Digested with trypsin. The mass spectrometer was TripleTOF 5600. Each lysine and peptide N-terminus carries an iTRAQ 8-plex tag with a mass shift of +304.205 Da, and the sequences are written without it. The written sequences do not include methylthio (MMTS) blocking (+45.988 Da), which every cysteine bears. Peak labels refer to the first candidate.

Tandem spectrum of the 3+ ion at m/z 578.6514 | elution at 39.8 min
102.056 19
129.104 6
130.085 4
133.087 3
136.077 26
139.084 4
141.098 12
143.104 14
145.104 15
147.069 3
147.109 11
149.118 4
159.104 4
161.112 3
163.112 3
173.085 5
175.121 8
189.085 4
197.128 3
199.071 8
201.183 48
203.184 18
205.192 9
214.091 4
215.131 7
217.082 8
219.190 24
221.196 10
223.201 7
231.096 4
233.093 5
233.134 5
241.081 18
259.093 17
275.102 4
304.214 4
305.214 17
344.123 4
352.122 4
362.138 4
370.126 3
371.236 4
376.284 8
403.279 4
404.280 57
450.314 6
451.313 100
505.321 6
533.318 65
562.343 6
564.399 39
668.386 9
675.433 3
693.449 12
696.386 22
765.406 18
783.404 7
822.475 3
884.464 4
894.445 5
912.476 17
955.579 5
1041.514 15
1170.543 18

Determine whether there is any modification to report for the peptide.
No modifications to list.

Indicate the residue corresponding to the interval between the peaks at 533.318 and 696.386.
Here the gap is 163.068, a match for tyrosine (Y) with its residue mass of 163.063.

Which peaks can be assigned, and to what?
y1 at 451.313 | b2 at 533.318 | b1 at 404.280 | y2 at 564.399 | immonium Y at 136.077 | b3 at 696.386 | int. EE-H2O at 241.081 | b7 at 1170.543 | b4-H2O at 765.406 | b5 at 912.476 | intact tag at 305.214 | int. EE at 259.093 | b6 at 1041.514 | y3 at 693.449 | a3 at 668.386 | int. SE at 217.082 | int. SE-H2O at 199.071 | a1 at 376.284 | b4 at 783.404 | a2 at 505.321 | b5-H2O at 894.445 | int. EE-CO at 231.096 | a5 at 884.464 | int. SE-CO at 189.085 | y4 at 822.475 | y3-H2O at 675.433

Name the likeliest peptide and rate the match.
VEYSEEELK
Est. probability: 0.99

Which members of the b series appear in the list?
b1, b2, b3, b4, b5, b6 and b7.

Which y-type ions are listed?
y1, y2, y3 and y4.

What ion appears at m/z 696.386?
m/z 696.386 corresponds to b3, i.e. the first 3 residues (VEY), charge 1+.